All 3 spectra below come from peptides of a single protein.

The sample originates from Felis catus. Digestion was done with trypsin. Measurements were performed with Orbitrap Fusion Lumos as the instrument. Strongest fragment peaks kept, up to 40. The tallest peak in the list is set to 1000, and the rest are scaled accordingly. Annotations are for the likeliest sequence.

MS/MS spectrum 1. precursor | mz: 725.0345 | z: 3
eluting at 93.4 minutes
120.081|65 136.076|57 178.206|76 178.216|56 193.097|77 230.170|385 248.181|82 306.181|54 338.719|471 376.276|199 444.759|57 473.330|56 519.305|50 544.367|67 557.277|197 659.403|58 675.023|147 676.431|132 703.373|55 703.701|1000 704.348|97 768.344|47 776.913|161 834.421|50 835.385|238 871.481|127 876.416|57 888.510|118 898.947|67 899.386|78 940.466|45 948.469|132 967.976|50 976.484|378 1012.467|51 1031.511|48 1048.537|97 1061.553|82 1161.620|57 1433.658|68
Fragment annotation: 376.276 y(1); 676.431 y(4); 338.719 y(4)^2; 888.510 y(6); 444.759 y(6)^2; 1048.537 y(7); 1161.620 y(8); 703.373 y(10)^2; 776.913 y(11)^2; 834.421 y(12)^2; 898.947 y(13)^2; 768.344 b(4); 899.386 b(5); 1012.467 b(6); 659.403 y(4)-NH3; 871.481 y(6)-NH3; 1031.511 y(7)-NH3; 557.277 b(3)-CH4SO; 704.348 b(4)-CH4SO; 835.385 b(5)-CH4SO; 948.469 b(6)-CH4SO; 1061.553 b(7)-CH4SO; 1433.658 b(10)-CH4SO; 703.701 precursor-CH4SO^3; 120.081 Imm-F; 230.170 tag ion
Best candidate: (tmt)-M(ox)EDFMLLC(cam)PDGSRK(tmt)
Probability: 99%

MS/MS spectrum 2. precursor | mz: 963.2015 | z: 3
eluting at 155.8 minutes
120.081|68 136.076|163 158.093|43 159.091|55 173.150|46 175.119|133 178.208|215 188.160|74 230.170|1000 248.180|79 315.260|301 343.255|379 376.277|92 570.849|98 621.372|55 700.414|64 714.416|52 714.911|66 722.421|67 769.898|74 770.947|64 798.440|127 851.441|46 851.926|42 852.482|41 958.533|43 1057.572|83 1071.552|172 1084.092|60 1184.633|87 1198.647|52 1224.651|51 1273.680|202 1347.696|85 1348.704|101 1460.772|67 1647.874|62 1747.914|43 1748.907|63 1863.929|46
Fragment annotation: 175.119 y(1); 722.421 y(6); 1071.552 y(9); 1184.633 y(10); 1347.696 y(11); 1460.772 y(12); 1747.914 y(14); 1224.651 y(18)^2; 343.255 b(1); 570.849 b(6)^2; 621.372 b(7)^2; 714.416 b(8)^2; 770.947 b(9)^2; 852.482 b(10)^2; 158.093 y(1)-NH3; 315.260 a(1); 798.440 int. PPK(tmt)MD; 136.076 Imm-Y; 159.091 Imm-W; 230.170 tag ion; 714.911 b(8)^2 isotope; 1348.704 y(11) isotope; 1748.907 y(14) isotope
Best candidate: (tmt)-IPPK(tmt)MDTWLYLGYEYVTALR
Probability: 99%

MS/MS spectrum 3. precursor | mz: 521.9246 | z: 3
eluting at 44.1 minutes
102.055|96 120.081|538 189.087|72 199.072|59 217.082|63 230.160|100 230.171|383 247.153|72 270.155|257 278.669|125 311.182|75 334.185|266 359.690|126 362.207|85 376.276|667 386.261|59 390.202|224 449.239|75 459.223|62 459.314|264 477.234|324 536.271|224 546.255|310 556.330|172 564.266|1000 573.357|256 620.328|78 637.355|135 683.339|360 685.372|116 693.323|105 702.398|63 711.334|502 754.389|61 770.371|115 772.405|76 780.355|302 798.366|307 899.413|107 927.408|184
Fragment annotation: 376.276 y(1); 637.355 y(3); 390.202 b(1); 477.234 b(2); 564.266 b(3); 711.334 b(4); 798.366 b(5); 927.408 b(6); 459.314 y(2)-CH4SO; 573.357 y(3)-CH4SO; 620.328 y(3)-NH3; 702.398 y(4)-CH4SO; 459.223 b(2)-H2O; 546.255 b(3)-H2O; 693.323 b(4)-H2O; 780.355 b(5)-H2O; 362.207 a(1); 449.239 a(2); 536.271 a(3); 683.339 a(4); 770.371 a(5); 899.413 a(6); 189.087 int. SE-CO; 199.072 int. SE-H2O; 217.082 int. SE; 102.055 Imm-E; 120.081 Imm-F; 230.171 tag ion
Best candidate: (tmt)-C(cam)SSFSENM(ox)K(tmt)
Probability: 99%

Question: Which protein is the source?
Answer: Serotransferrin (TF, A0ABI7XZV6).

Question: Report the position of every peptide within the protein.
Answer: CSSFSENMK (39-47), IPPKMDTWLYLGYEYVTALR (329-348), MEDFMLLCPDGSRK (585-598).

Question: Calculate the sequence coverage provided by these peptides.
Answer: The coverage comes to 43 of 708 residues, or 6%.